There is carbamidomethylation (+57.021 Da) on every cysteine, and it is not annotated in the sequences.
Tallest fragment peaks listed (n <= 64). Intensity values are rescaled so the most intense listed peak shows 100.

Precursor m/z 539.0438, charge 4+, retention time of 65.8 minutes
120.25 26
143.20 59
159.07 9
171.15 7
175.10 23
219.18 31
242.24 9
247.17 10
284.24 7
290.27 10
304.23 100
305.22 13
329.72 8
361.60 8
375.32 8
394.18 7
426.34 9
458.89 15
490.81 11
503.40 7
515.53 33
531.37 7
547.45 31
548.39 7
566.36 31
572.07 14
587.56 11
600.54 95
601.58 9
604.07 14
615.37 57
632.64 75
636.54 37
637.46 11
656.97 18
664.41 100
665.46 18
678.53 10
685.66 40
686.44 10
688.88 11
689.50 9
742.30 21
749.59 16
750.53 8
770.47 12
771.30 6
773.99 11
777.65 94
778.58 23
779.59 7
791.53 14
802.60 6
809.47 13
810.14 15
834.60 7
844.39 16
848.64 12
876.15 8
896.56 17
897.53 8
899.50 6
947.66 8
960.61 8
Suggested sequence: VFFK(+14.02)AGLLGLLEEM(+15.99)RDER, probable
Error: +5.1 ppm | Matched intensity: 52% | Backbone bonds with an ion: 14 of 17 | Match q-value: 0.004 | Order taken from the database: E13-D16
What each peak is:
120.25 26 immonium F
143.20 59 ?
159.07 9 ?
171.15 7 ?
175.10 23 y(1)
219.18 31 a(2)
242.24 9 ?
247.17 10 b(2)
284.24 7 ?
290.27 10 ?
304.23 100 y(2)
305.22 13 ?
329.72 8 ?
361.60 8 ?
375.32 8 ?
394.18 7 b(3)
426.34 9 y(6) 2+
458.89 15 ?
490.81 11 y(7) 2+
503.40 7 ?
515.53 33 ?
531.37 7 ?
547.45 31 y(8) 2+
548.39 7 ?
566.36 31 ?
572.07 14 ?
587.56 11 b(11) 2+ or y(15) 3+
600.54 95 ?
601.58 9 ?
604.07 14 y(9) 2+
615.37 57 ?
632.64 75 y(10) 2+
636.54 37 y(16) 3+
637.46 11 ?
656.97 18 ?
664.41 100 b(6)
665.46 18 b(6) M+1
678.53 10 ?
685.66 40 y(17) 3+
686.44 10 ?
688.88 11 y(11) 2+
689.50 9 ?
742.30 21 ?
749.59 16 ?
750.53 8 ?
770.47 12 ?
771.30 6 ?
773.99 11 y(13) 2+
777.65 94 b(7)
778.58 23 b(7) M+1
779.59 7 ?
791.53 14 ?
802.60 6 ?
809.47 13 y(14) 2+
810.14 15 ?
834.60 7 ?
844.39 16 ?
848.64 12 ?
876.15 8 ?
896.56 17 ?
897.53 8 ?
899.50 6 ?
947.66 8 b(9)
960.61 8 ?

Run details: Sample: Homo sapiens. Conditions of this sample: material: endomyocardial biopsy, amyloid-rich microdissected area; clinical group: cardiac amyloidosis; extract: S-Trap tryptic digest. Proteins were subjected to digestion with trypsin. Instrument: Orbitrap Fusion (fragmentation by HCD). MS2 resolution: low (0.5 m/z tolerance).